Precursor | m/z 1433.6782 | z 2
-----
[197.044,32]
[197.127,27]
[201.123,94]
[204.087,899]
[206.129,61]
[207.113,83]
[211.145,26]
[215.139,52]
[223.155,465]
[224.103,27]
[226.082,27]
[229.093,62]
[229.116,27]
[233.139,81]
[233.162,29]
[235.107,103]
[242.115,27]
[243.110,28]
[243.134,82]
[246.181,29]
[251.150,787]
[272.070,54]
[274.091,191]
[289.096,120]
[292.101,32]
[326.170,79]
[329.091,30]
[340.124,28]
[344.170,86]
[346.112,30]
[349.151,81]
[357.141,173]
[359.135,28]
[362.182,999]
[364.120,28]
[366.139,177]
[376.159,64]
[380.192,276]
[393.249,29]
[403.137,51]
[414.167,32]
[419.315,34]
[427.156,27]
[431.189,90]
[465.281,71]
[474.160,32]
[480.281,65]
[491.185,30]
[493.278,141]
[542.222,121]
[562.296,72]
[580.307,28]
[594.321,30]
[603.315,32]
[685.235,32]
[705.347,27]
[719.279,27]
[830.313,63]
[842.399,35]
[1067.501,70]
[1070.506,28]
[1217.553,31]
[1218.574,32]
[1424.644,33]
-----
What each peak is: 246.181 = y2, 393.249 = y3, 480.281 = y4, 594.321 = y5, 1067.501 = y9, 251.150 = b2, 380.192 = b3, 493.278 = b4, 580.307 = b5, 842.399 = b7, 1070.506 = b9, 1217.553 = b10, 705.347 = y6-17, 233.139 = b2-18, 362.182 = b3-18, 562.296 = b5-18, 223.155 = a2, 465.281 = a4, 201.123 = internal IS, 207.113 = internal SF-28, 211.145 = internal IP, 215.139 = internal LE-28, 224.103 = internal PSG-18, 229.093 = internal NN, 235.107 = internal SF, 242.115 = internal PSG, 243.110 = internal QN, 243.134 = internal LE, 289.096 = internal QC[Carbamidomethyl], 349.151 = internal NSF, 357.141 = internal PSGD, 376.159 = internal NNF, 403.137 = internal C[Carbamidomethyl]QN, 491.185 = internal FDNN, 542.222 = internal PSGDGQ
Top candidate: HLEISFDNNFLIPSGDGQC[Carbamidomethyl]QNSFVK
Estimated probability: 0.99
Modifications: carbamidomethylation on C19 | Monoisotopic mass: 2865.3392 Da | Precursor error: +0.9 ppm | Backbone bonds with an ion: 12 of 24 | Protein: Cubilin (CUBN, O60494) | Protein positions: 2842-2866 | Organism: Homo sapiens | Residues the ladder does not order: H1-L2, F6-D7, L11-D16, G17-Q20, V24-K25

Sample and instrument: The sample material stems from Homo sapiens. Urinary exosomes isolated from human urine; proteins digested, peptides fractionated for deep proteome analysis; ubiquitin-remnant (K-GG) peptides enriched by immunoprecipitation; LC-MS/MS on Q Exactive. Sample conditions: material: urinary exosomes. Proteolysis: trypsin. Method used for fragmentation: HCD.